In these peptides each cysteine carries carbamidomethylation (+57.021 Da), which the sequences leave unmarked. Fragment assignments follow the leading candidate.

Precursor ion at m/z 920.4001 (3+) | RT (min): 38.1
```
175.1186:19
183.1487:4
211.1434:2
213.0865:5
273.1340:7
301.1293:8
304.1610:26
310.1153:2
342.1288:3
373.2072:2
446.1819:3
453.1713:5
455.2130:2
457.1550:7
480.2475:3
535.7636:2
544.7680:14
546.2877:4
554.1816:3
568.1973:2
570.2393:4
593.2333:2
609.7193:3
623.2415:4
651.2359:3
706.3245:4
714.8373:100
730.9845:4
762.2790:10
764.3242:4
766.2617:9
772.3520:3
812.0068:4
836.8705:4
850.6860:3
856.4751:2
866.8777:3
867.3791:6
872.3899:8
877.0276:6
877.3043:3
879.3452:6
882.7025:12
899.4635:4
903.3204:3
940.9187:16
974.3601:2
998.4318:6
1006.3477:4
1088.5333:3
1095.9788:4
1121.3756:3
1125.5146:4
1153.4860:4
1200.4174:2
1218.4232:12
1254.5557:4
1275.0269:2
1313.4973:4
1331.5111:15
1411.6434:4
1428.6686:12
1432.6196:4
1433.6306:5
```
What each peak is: 175.12 [y1 +R]; 304.16 [y2 +E]; 546.29 [y4 +IE]; 480.25 [y7^2+ +QER]; 1088.53 [y8 +E]; 544.77 [y8^2+]; 1428.67 [y11 +PQD]; 714.84 [y11^2+]; 772.35 [y12^2+ +D]; 836.87 [y13^2+ +E]; 872.39 [y14^2+ +A]; 940.92 [y15^2+ +H]; 998.43 [y16^2+ +D]; 812.01 [y20^3+]; 1275.03 [y21^2+ +D]; 882.70 [y22^3+ +P]; 211.14 [b2 +IP]; 455.21 [b4 +DE]; 570.24 [b5 +N[Deamidated]]; 764.32 [b7 +GH]; 879.35 [b8 +D]; 1331.51 [b12]; 535.76 [y8-H2O^2+]; 1411.64 [y11-NH3]; 706.32 [y11-NH3^2+]; 1313.50 [b12-H2O]; 183.15 [a2]; 213.09 [internal-PD]; 310.12 [internal-N[Deamidated]GH]; 342.13 [internal-PDE]; 453.17 [internal-DHAE]; 457.16 [internal-PDEN[Deamidated]]; 651.24 [internal-PDEN[Deamidated]GH]
Possible peptides:
1. IPDEN[Deamidated]GHDHAEDPQDEQERIEER (0.99)
Elemental formula: C111H167N35O48 | Error: +3.0 ppm | Intensity explained: 70% | Protein's organism: Homo sapiens | Order not fixed by the main ion series: G6-H7, P13-D15, Q17-R19, I20-E21

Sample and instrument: Species of origin: Homo sapiens. Experimental condition: clinical group: histologically normal; time: fetal; material: brain; extract: basic reversed-phase peptide fractionation; method: basic reversed-phase fractionation, LTQ Orbitrap Elite; fraction: 22. Proteins were cut into peptides with trypsin. For these spectra the fragmentation method was HCD.